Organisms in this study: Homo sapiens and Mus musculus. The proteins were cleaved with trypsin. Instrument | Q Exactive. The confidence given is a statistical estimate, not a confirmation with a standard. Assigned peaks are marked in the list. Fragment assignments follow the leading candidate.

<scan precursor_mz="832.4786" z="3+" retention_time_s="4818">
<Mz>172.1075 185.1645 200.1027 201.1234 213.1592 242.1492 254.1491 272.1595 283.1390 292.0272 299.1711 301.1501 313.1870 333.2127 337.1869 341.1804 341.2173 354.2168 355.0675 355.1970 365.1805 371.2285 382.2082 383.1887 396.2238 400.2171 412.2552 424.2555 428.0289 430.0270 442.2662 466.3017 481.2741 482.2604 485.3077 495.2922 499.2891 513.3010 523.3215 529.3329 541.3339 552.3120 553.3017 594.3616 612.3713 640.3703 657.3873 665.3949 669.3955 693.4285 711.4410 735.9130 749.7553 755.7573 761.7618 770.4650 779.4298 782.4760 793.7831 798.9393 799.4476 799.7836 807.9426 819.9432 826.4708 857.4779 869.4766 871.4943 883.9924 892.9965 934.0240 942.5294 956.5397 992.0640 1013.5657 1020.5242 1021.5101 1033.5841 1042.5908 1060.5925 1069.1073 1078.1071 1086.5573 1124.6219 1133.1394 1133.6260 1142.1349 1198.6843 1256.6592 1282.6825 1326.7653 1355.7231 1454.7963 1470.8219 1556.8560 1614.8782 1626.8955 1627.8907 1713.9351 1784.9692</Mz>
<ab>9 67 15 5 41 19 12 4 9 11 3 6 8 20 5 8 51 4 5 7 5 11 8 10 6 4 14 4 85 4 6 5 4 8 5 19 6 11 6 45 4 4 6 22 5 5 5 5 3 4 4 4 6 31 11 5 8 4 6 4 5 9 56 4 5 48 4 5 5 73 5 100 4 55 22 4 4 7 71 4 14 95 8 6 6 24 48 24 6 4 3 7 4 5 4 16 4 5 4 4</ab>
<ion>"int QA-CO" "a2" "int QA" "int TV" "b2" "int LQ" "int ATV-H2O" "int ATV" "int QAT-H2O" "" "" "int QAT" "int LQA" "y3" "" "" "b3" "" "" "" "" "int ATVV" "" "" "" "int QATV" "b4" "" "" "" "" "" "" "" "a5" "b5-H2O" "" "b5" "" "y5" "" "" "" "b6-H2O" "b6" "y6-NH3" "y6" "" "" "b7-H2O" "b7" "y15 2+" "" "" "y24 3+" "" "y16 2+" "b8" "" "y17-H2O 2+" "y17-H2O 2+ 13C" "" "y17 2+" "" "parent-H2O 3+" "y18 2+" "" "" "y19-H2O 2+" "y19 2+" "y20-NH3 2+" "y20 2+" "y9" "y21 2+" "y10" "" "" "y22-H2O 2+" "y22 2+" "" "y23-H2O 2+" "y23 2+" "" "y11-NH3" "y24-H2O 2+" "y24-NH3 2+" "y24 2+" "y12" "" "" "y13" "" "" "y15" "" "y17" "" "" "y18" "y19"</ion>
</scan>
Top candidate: VLQATVVAVGSGSKGKGGEIQPVSVK
Confidence in the match: 99%
Other candidates: none close
Precursor error: +0.8 ppm
Explained intensity: 77%
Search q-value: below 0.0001
From protein: 10 kDa heat shock protein, mitochondrial (HSPE1, P61604)
Protein positions: 41-66
Taxon: Homo sapiens
Neutral mass: 2494.414 Da
Order not shown by the fragments: V1-L2, G12-S13, G15-K16, G18-I20, P22-V23, S24-K26